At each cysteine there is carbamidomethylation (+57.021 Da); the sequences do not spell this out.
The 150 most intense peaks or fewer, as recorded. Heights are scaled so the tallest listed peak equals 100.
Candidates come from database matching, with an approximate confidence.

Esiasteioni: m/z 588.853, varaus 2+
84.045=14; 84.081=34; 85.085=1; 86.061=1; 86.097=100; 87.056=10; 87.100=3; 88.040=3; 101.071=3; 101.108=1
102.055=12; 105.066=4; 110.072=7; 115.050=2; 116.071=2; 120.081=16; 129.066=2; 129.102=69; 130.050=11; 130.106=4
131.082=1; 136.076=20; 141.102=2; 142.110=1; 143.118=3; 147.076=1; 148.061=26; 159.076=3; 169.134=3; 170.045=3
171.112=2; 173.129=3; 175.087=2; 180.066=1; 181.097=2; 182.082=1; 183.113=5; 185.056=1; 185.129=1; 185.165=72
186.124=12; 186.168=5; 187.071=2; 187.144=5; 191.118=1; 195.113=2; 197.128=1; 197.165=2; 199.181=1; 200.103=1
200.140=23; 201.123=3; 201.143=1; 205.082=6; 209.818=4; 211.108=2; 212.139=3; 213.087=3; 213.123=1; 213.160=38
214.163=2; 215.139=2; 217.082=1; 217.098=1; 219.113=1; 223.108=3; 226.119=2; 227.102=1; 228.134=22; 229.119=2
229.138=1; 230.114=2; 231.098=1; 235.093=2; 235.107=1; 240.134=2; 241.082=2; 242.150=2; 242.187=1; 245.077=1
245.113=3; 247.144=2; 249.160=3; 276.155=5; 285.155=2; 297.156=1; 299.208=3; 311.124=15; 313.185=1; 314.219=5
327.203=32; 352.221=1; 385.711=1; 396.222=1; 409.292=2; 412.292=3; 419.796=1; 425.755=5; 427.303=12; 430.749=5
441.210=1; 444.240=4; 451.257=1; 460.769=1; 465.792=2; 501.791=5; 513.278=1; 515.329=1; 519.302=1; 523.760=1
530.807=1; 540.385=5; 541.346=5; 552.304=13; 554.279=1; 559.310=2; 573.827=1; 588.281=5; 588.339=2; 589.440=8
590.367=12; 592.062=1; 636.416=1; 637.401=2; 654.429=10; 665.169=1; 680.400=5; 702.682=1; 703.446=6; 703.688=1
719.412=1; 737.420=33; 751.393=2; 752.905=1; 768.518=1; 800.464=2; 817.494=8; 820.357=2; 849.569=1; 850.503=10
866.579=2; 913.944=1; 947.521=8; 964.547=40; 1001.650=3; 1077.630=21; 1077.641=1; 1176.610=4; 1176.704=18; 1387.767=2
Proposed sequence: VLNIGKKLYE (confidence 99%)
Chemical formula: C55H93N13O15 | Cleavages seen: 8 of 9 | Observed mass: 1175.691 Da
Identified fragments: immonium E-H2O 84.045; immonium K-NH3 84.081; immonium K-NH3 M+1 85.085; immonium L/I 86.097; immonium N 87.056; immonium L/I M+1 87.100; immonium K 101.108; immonium E 102.055; y1-H2O 130.050; immonium Y 136.076; IG-CO internal 143.118; y1 148.061; IG internal 171.112; a2 185.165; GK internal 186.124; a2 M+1 186.168; LN-CO internal 200.140; LN-CO internal M+1 201.143; b2 213.160; b2 M+1 214.163; LN internal 228.134; LN internal M+1 229.138; KL internal 242.187; NIG internal 285.155; a3 299.208; y2 311.124; GKK internal 314.219; b3 327.203; y7^2+ 425.755; IGKK internal 427.303; b9^2+ 515.329; y9-NH3^2+ 530.807; y4 552.304; y5 680.400; y6-H2O 719.412; y6 737.420; y7 850.503; b8 866.579; y8-NH3 947.521; y8 964.547; y9 1077.630; parent 1176.704

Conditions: Taxonomy: Homo sapiens. The sample: strain: HEK 293T cells (expression host); material: purified recombinant Sgk3 protein; extract: GluC digest. Digestion: Glu-C. Instrument = Q Exactive. Charge deconvolution was applied to those fragments whose charge was readable.